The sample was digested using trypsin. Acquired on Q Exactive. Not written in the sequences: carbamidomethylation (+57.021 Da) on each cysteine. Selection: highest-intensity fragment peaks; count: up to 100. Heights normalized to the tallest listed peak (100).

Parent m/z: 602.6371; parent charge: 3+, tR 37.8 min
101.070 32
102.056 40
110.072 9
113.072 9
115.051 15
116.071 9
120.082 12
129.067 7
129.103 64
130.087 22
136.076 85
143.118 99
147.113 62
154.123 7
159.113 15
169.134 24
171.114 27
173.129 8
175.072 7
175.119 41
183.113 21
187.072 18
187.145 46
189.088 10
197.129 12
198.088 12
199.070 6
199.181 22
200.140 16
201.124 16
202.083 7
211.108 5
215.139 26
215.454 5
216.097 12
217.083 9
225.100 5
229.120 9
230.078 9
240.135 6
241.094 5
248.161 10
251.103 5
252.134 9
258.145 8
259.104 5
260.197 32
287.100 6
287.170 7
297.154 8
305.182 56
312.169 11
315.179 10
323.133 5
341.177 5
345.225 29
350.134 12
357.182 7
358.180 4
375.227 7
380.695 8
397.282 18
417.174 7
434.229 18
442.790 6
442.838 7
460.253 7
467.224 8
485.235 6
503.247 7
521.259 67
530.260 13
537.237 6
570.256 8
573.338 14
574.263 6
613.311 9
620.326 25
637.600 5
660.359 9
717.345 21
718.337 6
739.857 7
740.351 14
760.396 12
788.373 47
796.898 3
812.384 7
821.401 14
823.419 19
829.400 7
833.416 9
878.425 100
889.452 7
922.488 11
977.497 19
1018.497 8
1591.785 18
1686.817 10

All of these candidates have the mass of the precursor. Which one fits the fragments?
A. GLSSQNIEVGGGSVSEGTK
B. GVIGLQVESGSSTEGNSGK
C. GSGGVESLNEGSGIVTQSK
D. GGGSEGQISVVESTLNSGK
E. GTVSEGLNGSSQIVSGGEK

(A)

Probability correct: 99%
Fragment assignments:
101.070 → Imm-Q
102.056 → Imm-E
116.071 → y2-NH3++
129.103 → y1-H2O
130.087 → y1-NH3
143.118 → a2
147.113 → y1
171.114 → b2
202.083 → int(GGS)
240.135 → b3-H2O
248.161 → y2
258.145 → b3
259.104 → int(GGGS)
287.170 → y3-H2O
305.182 → y3
417.174 → int(SSQN)
434.229 → y4
485.235 → int(QNIE)
503.247 → y5-H2O
521.259 → y5
570.256 → b6-NH3
620.326 → y6
812.384 → b8-NH3
821.401 → y9
829.400 → b8
878.425 → y10
977.497 → y11